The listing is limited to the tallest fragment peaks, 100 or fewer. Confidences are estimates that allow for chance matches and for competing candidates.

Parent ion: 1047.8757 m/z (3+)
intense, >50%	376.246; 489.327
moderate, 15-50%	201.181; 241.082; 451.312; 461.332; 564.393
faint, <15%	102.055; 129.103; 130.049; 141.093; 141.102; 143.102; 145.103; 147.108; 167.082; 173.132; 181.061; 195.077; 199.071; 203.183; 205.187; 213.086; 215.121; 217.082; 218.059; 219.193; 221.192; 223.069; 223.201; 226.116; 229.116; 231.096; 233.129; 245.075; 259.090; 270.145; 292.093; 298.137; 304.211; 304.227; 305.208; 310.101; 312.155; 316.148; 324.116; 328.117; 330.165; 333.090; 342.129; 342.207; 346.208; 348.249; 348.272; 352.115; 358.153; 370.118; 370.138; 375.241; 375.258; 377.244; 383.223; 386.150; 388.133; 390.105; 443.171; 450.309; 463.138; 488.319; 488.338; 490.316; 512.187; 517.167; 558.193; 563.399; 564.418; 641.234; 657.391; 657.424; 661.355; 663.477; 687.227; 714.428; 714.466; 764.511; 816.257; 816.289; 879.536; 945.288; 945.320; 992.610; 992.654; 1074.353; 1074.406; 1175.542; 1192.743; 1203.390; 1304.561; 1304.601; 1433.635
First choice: [+304.2054]-AIPAGC[+57.0215]GDEEEEEEESILDTVLK[+304.2054]
ID confidence: 99%
Alternatives: none close
Mods: an iTRAQ 8-plex tag on the N-terminus, carbamidomethylation on C6 and an iTRAQ 8-plex tag on K23
Share of listed intensity explained: 66%
Bonds covered: 14 of 22
Protein's organism: Rattus norvegicus
Measured neutral mass: 3140.605 Da
Residues whose order the peaks leave open: P3-A4, C6-E9, S16-I17
Fragment ions: b1 at 376.246; b2 at 489.327; y1 at 451.312; y2 at 564.393; internal EE-H2O at 241.082; a2 at 461.332; internal EE at 259.090; intact tag at 305.208; internal PAGC[+57.0215]GD at 558.193; y6 at 992.610; y5 at 879.536; b4 at 657.424; y4 at 764.511; internal EEE at 388.133; a1 at 348.249; internal EEE-H2O at 370.118; imm(E) at 102.055; internal EE-CO at 231.096; internal DTV-H2O at 298.137; internal ES at 217.082; internal ES-H2O at 199.071; internal LD at 229.116; internal GC[+57.0215]GD at 390.105; y3 at 663.477; internal GC[+57.0215] at 218.059; b9 at 1175.542; b5 at 714.428; internal ESI at 330.165; b10 at 1304.601; y8 at 1192.743; b11 at 1433.635; internal DTV at 316.148; internal DE at 245.075; internal PAG at 226.116

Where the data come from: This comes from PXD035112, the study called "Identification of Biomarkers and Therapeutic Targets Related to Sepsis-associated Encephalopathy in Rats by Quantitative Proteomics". The sample derives from Rattus norvegicus. Digestion protease: trypsin. MS used: TripleTOF 5600.